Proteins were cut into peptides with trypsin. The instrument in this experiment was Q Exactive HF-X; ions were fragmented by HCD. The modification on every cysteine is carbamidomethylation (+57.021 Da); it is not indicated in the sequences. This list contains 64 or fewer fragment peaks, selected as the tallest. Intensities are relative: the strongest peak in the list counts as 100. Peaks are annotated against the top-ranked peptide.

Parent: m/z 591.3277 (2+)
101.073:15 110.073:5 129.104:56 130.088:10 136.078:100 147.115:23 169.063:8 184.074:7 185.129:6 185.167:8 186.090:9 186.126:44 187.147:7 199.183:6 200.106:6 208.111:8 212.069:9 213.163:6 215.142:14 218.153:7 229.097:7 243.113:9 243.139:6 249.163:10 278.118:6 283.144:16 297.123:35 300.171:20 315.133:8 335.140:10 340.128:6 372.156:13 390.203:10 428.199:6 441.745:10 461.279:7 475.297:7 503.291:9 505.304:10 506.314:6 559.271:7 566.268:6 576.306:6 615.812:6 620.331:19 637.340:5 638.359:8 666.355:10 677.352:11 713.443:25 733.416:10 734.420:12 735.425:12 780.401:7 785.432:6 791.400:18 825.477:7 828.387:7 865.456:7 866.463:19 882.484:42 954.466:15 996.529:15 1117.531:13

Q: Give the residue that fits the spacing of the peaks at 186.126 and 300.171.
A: That is a gap of 114.045, so it matches asparagine (N) (residue mass 114.043).

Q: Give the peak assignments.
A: 147.115: y1, 218.153: y2, 475.297: y5, 638.359: y6, 785.432: y7, 882.484: y8, 441.745: y8^2, 996.529: y9, 186.126: b2, 300.171: b3, 129.104: y1-H2O, 130.088: y1-NH3, 865.456: y8-NH3, 283.144: b3-NH3, 566.268: internal PFYSA, 136.078: imm(Y)

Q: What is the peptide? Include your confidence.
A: GKNPFYSAVAK (0.99)
Probable co-eluting peptide: NNQAILYYNTDEGKK, 3+, precursor 590.97. Ions: 229.097: b2, 461.279: y4, 576.306: y5, 677.352: y6, 791.400: y7, 954.466: y8, 1117.531: y9